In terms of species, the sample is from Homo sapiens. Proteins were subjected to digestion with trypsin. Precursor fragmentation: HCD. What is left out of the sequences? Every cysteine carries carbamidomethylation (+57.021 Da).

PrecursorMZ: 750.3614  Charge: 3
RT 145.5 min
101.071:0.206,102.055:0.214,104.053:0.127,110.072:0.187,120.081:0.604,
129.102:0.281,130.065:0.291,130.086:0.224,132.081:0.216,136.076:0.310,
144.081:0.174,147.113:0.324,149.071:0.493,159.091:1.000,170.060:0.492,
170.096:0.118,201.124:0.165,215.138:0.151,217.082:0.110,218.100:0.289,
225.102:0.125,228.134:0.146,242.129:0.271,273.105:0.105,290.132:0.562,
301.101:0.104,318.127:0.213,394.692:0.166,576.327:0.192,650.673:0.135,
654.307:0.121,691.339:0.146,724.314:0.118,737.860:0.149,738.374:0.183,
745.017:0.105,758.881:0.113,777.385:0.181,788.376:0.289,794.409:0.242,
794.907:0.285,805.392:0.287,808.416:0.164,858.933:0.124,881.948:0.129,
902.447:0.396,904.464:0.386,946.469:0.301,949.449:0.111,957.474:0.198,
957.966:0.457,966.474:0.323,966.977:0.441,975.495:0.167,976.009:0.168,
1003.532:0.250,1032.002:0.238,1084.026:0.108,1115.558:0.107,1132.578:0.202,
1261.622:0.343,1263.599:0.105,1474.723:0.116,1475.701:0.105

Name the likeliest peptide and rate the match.
WMQSELNVEEVVNDRSWK - confident, 99%

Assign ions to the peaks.
101.07 (immonium Q); 102.06 (immonium E); 104.05 (immonium M); 129.10 (y1-H2O); 130.09 (y1-NH3); 147.11 (y1); 159.09 (immonium W); 217.08 (SE internal); 228.13 (LN internal); 290.13 (a2); 318.13 (b2); 394.69 (y6-NH3 2+); 576.33 (y4); 737.86 (y12 2+); 788.38 (y6-NH3); 794.41 (y13 2+); 794.91 (y13 2+ isotope); 805.39 (y6); 858.93 (y14 2+); 902.45 (y15 2+); 904.46 (y7); 957.47 (y16-H2O 2+); 957.97 (y16-NH3 2+); 966.47 (y16 2+); 966.98 (y16 2+ isotope); 1003.53 (y8); 1032.00 (y17 2+); 1115.56 (y9-NH3); 1132.58 (y9); 1261.62 (y10); 1474.72 (y12)